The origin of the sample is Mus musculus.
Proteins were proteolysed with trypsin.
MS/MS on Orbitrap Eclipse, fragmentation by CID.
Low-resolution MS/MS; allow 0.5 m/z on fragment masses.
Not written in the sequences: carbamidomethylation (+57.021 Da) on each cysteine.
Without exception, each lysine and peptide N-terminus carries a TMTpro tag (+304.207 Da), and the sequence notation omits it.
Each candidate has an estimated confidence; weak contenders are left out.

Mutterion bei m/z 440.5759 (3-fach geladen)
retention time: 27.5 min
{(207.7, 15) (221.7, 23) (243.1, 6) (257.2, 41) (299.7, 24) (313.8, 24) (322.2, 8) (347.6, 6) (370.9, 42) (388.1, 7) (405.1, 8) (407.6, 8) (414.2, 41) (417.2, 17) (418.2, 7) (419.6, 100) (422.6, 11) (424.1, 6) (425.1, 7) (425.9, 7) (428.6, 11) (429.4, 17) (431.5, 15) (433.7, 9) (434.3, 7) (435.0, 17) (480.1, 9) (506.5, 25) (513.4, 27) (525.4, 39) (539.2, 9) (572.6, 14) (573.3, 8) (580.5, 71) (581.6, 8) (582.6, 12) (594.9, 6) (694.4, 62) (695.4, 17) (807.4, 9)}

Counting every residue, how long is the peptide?
It has 8 residues.

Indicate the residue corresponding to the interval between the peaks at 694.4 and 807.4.
gap=113.0; residue=leucine or isoleucine (L/I); residue mass=113.1

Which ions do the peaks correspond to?
417.2 (y(3) +NQR); 580.5 (y(4) +Y); 694.4 (y(5) +N); 347.6 (y(5)²⁺); 807.4 (y(6) +L); 221.7 (b(1)²⁺ +H); 513.4 (b(2) +A); 257.2 (b(2)²⁺); 313.8 (b(3)²⁺ +L); 370.9 (b(4)²⁺ +N); 573.3 (b(7)²⁺ +YNQ); 414.2 (a(1)); 435.0 (parent-H2O³⁺); 581.6 (y(4) iso1); 695.4 (y(5) iso1)

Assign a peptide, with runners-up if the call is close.
HALNYNQR
Chance of being right: 99%

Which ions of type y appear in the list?
y3, y4, y5 and y6.

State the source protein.
Structural maintenance of chromosomes protein 6 (Smc6, Q924W5), residues 463 to 470.

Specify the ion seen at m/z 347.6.
The ion y(5)²⁺ accounts for m/z 347.6: the last 5 residues (NYNQR), charge 2+.